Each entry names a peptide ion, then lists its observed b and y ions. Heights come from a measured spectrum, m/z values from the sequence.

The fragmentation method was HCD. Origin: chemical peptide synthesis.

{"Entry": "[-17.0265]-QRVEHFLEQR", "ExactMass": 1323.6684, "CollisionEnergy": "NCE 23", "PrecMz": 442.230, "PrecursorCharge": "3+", "masses": [317.159, 545.304, 390.693, 633.310, 432.220, 511.756, 692.373, 346.690, 447.235, 496.251, 415.219, 175.119, 529.275, 780.379, 575.786, 268.140, 273.156, 367.209, 479.741], "heights": [100.0, 95.0, 74.0, 72.0, 65.0, 43.0, 42.0, 32.0, 32.0, 17.0, 10.0, 7.0, 7.0, 6.0, 4.0, 3.0, 3.0, 2.0, 2.0], "ion": ["b5^2+", "y4", "b6^2+", "b5", "y3", "b8^2+", "y5", "y5^2+", "b7^2+", "b4", "y6^2+", "y1", "y8^2+", "b6", "b9^2+", "b2", "y4^2+", "b3", "y7^2+"]}

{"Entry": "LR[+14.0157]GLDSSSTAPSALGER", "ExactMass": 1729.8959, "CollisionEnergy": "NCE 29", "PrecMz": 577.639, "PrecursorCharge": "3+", "masses": [729.389, 365.198, 1002.521, 632.336, 743.405, 800.426, 361.183, 545.304, 931.484, 372.206, 569.341, 656.373, 830.437, 901.474, 400.717, 474.267, 175.119], "heights": [100.0, 35.0, 20.0, 13.0, 9.0, 9.0, 6.0, 6.0, 5.0, 4.0, 4.0, 4.0, 4.0, 4.0, 3.0, 3.0, 1.0], "ion": ["y7", "y7^2+", "b10", "y6", "b7", "y8", "y3", "y5", "b9", "b7^2+", "b5", "b6", "b8", "y9", "y8^2+", "y4", "y1"]}

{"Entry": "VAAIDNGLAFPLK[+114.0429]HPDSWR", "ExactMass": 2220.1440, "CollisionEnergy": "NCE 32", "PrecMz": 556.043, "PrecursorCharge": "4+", "masses": [625.325, 660.310, 698.860, 797.369, 734.378, 171.113, 1249.644, 448.230, 641.325, 242.150, 933.966, 819.431, 417.219, 520.257, 576.799, 1039.507, 876.452, 175.119, 330.659, 790.920, 1152.591, 399.188, 466.242, 470.261, 563.257, 754.409, 825.446, 1396.712, 1467.749, 355.234, 361.198, 584.304], "heights": [100.0, 37.0, 32.0, 29.0, 25.0, 21.0, 17.0, 14.0, 13.0, 12.0, 10.0, 9.0, 8.0, 8.0, 8.0, 7.0, 6.0, 5.0, 5.0, 4.0, 4.0, 3.0, 3.0, 3.0, 3.0, 3.0, 2.0, 2.0, 2.0, 1.0, 1.0, 1.0], "ion": ["y9^2+", "y5", "y10^2+", "y6", "y11^2+", "b2", "y9", "y3", "b7", "b3", "y15^2+", "y13^2+", "y9^3+", "y7^2+", "y8^2+", "y7", "y14^2+", "y1", "y5^2+", "y12^2+", "y8", "y6^2+", "y10^3+", "b5", "y4", "b8", "b9", "y10", "y11", "b4", "y2", "b6"]}

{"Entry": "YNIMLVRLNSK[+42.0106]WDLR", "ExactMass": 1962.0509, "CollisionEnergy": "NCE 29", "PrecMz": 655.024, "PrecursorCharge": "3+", "masses": [786.938, 843.480, 278.114, 721.417, 288.203, 900.501, 664.875, 391.198, 615.341, 175.119, 589.309, 1073.574, 759.415, 846.447], "heights": [100.0, 72.0, 60.0, 54.0, 39.0, 25.0, 24.0, 13.0, 8.0, 4.0, 3.0, 2.0, 1.0, 1.0], "ion": ["y12^2+", "y13^2+", "b2", "y11^2+", "y2", "y14^2+", "y10^2+", "b3", "y9^2+", "y1", "y4", "y8", "y5", "y6"]}

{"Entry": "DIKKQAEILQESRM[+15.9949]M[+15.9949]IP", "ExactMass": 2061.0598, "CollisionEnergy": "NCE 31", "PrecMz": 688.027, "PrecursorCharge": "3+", "masses": [116.071, 917.482, 463.769, 974.024, 926.531, 520.311, 843.946, 895.401, 813.446, 1023.460, 229.118, 584.340, 766.359, 1039.615, 229.155, 770.428, 407.227, 648.862, 684.404, 485.308, 679.327, 853.434, 1136.544], "heights": [100.0, 61.0, 28.0, 28.0, 26.0, 19.0, 19.0, 19.0, 16.0, 16.0, 14.0, 14.0, 13.0, 11.0, 9.0, 9.0, 8.0, 8.0, 7.0, 5.0, 4.0, 4.0, 3.0], "ion": ["y1", "y15^2+", "b8^2+", "y16^2+", "b8", "b9^2+", "b14^2+", "y7", "b7", "y8", "b2", "b10^2+", "y6", "b9", "y2", "b13^2+", "b7^2+", "b11^2+", "b6", "b4", "y5", "y14^2+", "y9"]}

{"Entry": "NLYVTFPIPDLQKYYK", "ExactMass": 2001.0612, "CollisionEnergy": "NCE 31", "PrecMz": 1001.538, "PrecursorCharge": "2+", "masses": [1264.694, 391.198, 1054.557, 228.134, 1512.810, 1411.762, 490.266, 591.314, 842.477, 1611.878, 601.334, 473.239, 310.176, 632.850, 706.385, 729.393, 738.382, 887.974, 1167.641, 527.782, 147.113, 806.443, 756.909, 957.504, 1774.941, 835.435], "heights": [100.0, 89.0, 48.0, 39.0, 29.0, 21.0, 18.0, 13.0, 13.0, 10.0, 9.0, 8.0, 6.0, 6.0, 6.0, 5.0, 5.0, 5.0, 5.0, 4.0, 3.0, 3.0, 2.0, 2.0, 2.0, 1.0], "ion": ["y10", "b3", "y8", "b2", "y12", "y11", "b4", "b5", "y6", "y13", "y4", "y3", "y2", "y10^2+", "y11^2+", "y5", "b6", "y14^2+", "y9", "y8^2+", "y1", "y13^2+", "y12^2+", "y7", "y14", "b7"]}

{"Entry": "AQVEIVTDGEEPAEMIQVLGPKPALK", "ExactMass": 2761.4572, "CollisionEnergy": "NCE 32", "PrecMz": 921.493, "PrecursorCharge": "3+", "masses": [200.103, 710.456, 796.466, 428.214, 1591.924, 299.171, 428.287, 1062.056, 823.540, 1050.667, 1111.590, 541.298, 954.019, 653.434, 1294.792, 922.608, 1163.751, 860.987, 1011.532, 1168.133, 1423.834, 640.366, 1232.654, 147.113, 1720.967, 260.197, 1282.188, 1494.871, 741.414, 925.508, 1171.548, 1907.031, 556.382, 647.899], "heights": [100.0, 47.0, 45.0, 44.0, 44.0, 37.0, 35.0, 32.0, 28.0, 22.0, 20.0, 18.0, 18.0, 16.0, 16.0, 15.0, 14.0, 13.0, 13.0, 8.0, 8.0, 7.0, 6.0, 5.0, 5.0, 4.0, 4.0, 4.0, 3.0, 2.0, 2.0, 2.0, 1.0, 1.0], "ion": ["b2", "y7", "y15^2+", "b4", "y15", "b3", "y4", "y20^2+", "y8", "y10", "y21^2+", "b5", "y18^2+", "y6", "y12", "y9", "y11", "y16^2+", "y19^2+", "y22^2+", "y13", "b6", "y23^2+", "y1", "y16", "y2", "y24^2+", "y14", "b7", "y17^2+", "b11", "y18", "y5", "y12^2+"]}

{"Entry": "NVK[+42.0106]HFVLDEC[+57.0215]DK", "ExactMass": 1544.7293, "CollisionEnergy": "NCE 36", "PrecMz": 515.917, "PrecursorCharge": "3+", "masses": [779.324, 666.240, 422.170, 1025.461, 551.213, 262.140, 878.392, 147.113, 521.283, 666.816, 668.352, 581.763, 384.224, 214.119], "heights": [100.0, 91.0, 76.0, 62.0, 52.0, 43.0, 43.0, 40.0, 31.0, 26.0, 26.0, 24.0, 18.0, 14.0], "ion": ["y6", "y5", "y3", "y8", "y4", "y2", "y7", "y1", "b4", "y10^2+", "b5", "y9^2+", "b3", "b2"]}

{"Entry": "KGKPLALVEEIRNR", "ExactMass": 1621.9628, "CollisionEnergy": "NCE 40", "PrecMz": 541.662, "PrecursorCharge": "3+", "masses": [655.383, 175.119, 747.941, 550.315, 186.124, 606.857, 279.677, 314.219, 514.796, 289.162, 719.430, 816.432, 344.198, 458.254, 558.347, 915.501, 1028.585, 1099.622, 687.390, 445.263], "heights": [100.0, 26.0, 22.0, 19.0, 15.0, 15.0, 9.0, 8.0, 6.0, 5.0, 5.0, 5.0, 4.0, 3.0, 3.0, 3.0, 3.0, 3.0, 2.0, 1.0], "ion": ["y11^2+", "y1", "y13^2+", "y9^2+", "b2", "y10^2+", "y4^2+", "b3", "y8^2+", "y2", "y12^2+", "y6", "y5^2+", "y7^2+", "y4", "y7", "y8", "y9", "y5", "y3"]}

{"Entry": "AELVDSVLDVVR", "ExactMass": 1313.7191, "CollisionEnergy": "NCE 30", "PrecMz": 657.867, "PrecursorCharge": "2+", "masses": [902.494, 201.087, 314.171, 1001.563, 787.467, 601.367, 1114.647, 488.283, 700.435, 373.256, 413.239, 175.119, 274.187, 528.266, 615.298, 557.827], "heights": [100.0, 65.0, 63.0, 43.0, 31.0, 29.0, 15.0, 13.0, 13.0, 9.0, 7.0, 6.0, 4.0, 2.0, 2.0, 1.0], "ion": ["y8", "b2", "b3", "y9", "y7", "y5", "y10", "y4", "y6", "y3", "b4", "y1", "y2", "b5", "b6", "y10^2+"]}

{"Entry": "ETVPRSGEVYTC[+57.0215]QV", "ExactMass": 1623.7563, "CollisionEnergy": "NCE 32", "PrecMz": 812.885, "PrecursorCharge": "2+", "masses": [955.484, 1118.548, 1219.595, 856.416, 1295.605, 246.145, 406.175, 1379.626, 231.098, 507.223], "heights": [100.0, 98.0, 63.0, 50.0, 42.0, 39.0, 37.0, 32.0, 22.0, 16.0], "ion": ["b9", "b10", "b11", "b8", "y11", "y2", "y3", "b12", "b2", "y4"]}